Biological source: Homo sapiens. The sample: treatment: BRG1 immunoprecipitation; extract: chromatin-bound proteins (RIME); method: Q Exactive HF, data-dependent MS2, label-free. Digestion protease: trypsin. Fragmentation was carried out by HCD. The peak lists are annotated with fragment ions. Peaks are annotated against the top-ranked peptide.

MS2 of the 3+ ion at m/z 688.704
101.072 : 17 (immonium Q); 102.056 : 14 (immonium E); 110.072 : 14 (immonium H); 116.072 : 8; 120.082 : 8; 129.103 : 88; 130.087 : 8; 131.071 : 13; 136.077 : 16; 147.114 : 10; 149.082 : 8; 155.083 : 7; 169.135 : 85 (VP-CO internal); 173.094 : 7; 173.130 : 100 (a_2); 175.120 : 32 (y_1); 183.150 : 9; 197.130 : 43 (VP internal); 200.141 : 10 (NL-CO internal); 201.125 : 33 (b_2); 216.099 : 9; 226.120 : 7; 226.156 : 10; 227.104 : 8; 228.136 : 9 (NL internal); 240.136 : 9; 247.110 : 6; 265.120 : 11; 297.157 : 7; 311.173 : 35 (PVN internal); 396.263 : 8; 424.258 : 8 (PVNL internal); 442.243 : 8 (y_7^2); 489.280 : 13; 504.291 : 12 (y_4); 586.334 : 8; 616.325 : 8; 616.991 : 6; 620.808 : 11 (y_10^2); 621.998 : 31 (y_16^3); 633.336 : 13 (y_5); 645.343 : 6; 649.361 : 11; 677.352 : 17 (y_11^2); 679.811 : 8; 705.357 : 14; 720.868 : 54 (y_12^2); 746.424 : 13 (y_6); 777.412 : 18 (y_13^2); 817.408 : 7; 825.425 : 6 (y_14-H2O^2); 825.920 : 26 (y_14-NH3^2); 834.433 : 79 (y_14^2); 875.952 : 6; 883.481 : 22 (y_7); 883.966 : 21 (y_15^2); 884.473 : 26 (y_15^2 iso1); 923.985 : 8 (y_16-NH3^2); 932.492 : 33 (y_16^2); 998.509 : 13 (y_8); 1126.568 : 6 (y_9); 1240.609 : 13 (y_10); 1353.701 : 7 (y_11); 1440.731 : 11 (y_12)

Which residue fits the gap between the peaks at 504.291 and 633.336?
The gap is 129.045, which matches glutamate (E), residue mass 129.043.

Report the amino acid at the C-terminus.
Arginine [R].

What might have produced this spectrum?
TVPVNLSLNQDHLENSKR
ID confidence: 0.99